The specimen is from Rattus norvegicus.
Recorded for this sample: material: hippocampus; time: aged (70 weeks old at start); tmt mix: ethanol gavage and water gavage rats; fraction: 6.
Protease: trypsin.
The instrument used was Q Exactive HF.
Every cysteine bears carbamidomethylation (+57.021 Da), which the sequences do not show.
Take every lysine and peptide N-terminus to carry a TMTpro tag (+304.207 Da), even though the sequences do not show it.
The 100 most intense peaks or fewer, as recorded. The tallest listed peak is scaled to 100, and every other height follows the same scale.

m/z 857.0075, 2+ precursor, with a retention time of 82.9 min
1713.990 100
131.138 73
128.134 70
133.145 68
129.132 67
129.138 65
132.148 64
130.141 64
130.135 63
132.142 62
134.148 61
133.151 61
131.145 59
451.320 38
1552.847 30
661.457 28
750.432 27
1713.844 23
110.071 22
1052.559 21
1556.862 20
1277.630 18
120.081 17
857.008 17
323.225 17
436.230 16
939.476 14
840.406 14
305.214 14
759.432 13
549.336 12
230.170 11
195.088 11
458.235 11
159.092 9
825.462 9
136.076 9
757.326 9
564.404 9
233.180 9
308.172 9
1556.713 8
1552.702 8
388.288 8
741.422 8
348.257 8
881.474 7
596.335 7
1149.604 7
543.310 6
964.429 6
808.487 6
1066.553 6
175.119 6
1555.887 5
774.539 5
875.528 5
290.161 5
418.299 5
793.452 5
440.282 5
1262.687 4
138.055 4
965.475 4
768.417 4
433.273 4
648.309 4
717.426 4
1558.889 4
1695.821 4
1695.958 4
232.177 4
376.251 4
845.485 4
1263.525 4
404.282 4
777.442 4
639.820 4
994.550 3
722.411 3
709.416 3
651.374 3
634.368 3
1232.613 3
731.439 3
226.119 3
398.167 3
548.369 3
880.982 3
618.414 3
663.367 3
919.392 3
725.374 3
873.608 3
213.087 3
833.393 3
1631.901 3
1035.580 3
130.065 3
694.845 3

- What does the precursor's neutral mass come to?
  The value is 1712.000 Da, the product of (m/z − 1.00728) and 2.

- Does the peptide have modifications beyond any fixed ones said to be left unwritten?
  None.

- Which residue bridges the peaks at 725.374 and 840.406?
  It works out to 115.032, which fits aspartate (D) (residue mass 115.027).

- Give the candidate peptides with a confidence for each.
  GSFEDVLPLK 99%

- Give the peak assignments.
  131.138  tag reporter
128.134  tag reporter
133.145  tag reporter
129.132  tag reporter
129.138  tag reporter
132.148  tag reporter
130.141  tag reporter
130.135  tag reporter
132.142  tag reporter
134.148  tag reporter
133.151  tag reporter
131.145  tag reporter
451.320  y1
661.457  y3
1052.559  b7
120.081  immonium F
857.008  precursor^2+
939.476  b6
840.406  b5
305.214  whole tag
564.404  y2
596.335  b3
1149.604  b8
774.539  y4
1262.687  b9
725.374  b4
873.608  y5
Probable second peptide in the scan: QFAAALEDLK [z=2] - b3 651.374, b4 722.411, b5 793.452, b7 1035.580